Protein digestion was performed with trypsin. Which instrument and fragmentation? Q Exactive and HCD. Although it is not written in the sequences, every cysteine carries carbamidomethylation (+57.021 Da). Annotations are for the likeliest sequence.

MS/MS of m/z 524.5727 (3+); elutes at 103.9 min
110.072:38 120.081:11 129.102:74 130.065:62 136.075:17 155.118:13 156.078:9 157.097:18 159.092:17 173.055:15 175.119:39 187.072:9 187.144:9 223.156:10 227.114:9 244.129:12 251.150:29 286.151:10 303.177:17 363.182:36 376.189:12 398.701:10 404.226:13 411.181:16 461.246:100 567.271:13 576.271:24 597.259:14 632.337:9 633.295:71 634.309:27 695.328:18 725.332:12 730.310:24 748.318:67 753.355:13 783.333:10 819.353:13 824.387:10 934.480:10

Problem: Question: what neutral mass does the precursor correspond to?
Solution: 1570.696 Da, from (m/z − 1.00728) × 3.

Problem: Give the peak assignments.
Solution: 110.07 Imm-H, 129.10 a2, 157.10 b2, 159.09 Imm-W, 173.06 internal-N[Deamidated]G, 175.12 y1, 187.07 internal-AN[Deamidated], 223.16 internal-LH-CO, 251.15 internal-LH, 286.15 y2-NH3, 303.18 y2, 404.23 y3, 411.18 internal-LHC, 461.25 y4, 567.27 b5, 576.27 y5, 597.26 internal-LHCW, 633.30 y6, 730.31 y7-H2O, 748.32 y7, 753.36 b6, 819.35 y8, 824.39 b7

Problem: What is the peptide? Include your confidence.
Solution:
1. GVLHCWAN[Deamidated]GDGTQR (confidence 99%)

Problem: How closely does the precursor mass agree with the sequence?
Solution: The calculated m/z equals 524.5722; accordingly, the error equals +1.0 ppm.